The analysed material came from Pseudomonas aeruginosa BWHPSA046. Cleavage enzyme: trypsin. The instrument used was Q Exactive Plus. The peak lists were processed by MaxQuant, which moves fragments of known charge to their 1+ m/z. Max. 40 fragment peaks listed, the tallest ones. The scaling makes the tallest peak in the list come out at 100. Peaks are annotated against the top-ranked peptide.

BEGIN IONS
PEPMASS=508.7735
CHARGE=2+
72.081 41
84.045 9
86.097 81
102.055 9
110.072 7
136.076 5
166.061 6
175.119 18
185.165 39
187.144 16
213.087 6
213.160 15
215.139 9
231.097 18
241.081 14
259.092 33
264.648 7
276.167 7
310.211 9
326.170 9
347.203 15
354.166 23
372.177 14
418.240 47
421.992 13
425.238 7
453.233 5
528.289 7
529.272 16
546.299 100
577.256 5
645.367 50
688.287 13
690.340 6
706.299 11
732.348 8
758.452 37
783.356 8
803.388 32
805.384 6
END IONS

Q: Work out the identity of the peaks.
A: 72.08: imm. V, 84.05: imm. E-18, 86.10: imm. L/I, 102.06: a1, 175.12: y1, 185.17: internal LV-28, 213.16: internal LV, 231.10: a2, 241.08: b2-18, 259.09: b2, 264.65: y5-18^2, 276.17: y2, 347.20: y3, 354.17: b3-18, 372.18: b3, 418.24: y4, 453.23: b4-18, 528.29: y5-18, 529.27: y5-17, 546.30: y5, 645.37: y6, 758.45: y7

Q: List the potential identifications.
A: EELVQAATR
P(correct): 0.99

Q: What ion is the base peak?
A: The ion y5 accounts for m/z 546.299: the last 5 residues (QAATR), charge 1+.